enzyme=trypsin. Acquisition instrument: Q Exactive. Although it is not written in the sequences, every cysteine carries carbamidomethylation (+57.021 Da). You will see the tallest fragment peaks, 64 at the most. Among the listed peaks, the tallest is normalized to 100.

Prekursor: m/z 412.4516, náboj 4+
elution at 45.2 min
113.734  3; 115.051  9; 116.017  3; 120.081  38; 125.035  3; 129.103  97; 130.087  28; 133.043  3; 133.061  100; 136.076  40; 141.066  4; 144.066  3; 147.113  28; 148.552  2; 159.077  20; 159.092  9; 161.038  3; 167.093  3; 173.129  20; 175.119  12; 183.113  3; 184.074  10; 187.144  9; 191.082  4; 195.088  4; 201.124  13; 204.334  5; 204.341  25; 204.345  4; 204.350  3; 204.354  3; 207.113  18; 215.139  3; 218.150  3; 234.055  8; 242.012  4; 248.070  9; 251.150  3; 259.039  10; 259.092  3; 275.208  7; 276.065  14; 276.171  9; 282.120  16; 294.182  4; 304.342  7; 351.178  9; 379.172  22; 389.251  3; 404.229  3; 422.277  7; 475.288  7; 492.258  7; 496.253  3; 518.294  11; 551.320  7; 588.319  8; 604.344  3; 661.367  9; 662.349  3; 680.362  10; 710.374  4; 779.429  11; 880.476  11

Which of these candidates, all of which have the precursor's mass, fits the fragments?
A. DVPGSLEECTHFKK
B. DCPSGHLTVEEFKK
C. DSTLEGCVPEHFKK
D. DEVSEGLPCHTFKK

DCPSGHLTVEEFKK, choice B. Looking at matched b and y ions, we get 3 for A, 8 for B, 3 for C and 3 for D.

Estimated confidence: secure, 99%
Peak annotations: 147.113: y(1); 275.208: y(2); 422.277: y(3); 551.320: y(4); 680.362: y(5); 779.429: y(6); 880.476: y(7); 276.065: b(2); 129.103: y(1)-18; 130.087: y(1)-17; 662.349: y(5)-18; 248.070: a(2); 282.120: int(SGH); 379.172: int(PSGH); 492.258: int(PSGHL); 120.081: immonium F; 133.043: immonium C(cam)